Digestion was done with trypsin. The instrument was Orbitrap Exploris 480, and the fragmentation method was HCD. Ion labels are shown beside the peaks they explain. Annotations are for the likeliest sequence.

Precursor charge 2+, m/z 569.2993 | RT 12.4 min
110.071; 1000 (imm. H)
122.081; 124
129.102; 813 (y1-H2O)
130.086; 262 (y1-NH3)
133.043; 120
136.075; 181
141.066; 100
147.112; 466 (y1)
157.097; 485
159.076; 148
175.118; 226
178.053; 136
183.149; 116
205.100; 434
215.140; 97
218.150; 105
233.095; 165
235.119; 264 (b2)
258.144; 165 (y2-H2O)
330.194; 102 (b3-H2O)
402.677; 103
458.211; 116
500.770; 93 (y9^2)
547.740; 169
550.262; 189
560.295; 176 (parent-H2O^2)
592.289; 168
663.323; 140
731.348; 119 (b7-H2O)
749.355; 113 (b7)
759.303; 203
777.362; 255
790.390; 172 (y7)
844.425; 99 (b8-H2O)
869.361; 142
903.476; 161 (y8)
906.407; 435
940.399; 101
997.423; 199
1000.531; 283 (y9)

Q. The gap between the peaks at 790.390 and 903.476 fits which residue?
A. Peak-to-peak difference 113.086; matches leucine or isoleucine (L/I), residue mass 113.084.

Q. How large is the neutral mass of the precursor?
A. Result 1136.584 Da; calc: (m/z − 1.00728) × 2.

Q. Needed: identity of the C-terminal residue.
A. Residue: lysine (K).

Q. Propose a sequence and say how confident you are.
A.
1. HPLTDQGIEK: 0.99
Likely also present: TMENASC[+57.0215]AVR/2 at m/z 569.75, with y1 175.118, b2 233.095, y5 592.289, y6 663.323, y7 777.362, y8 906.407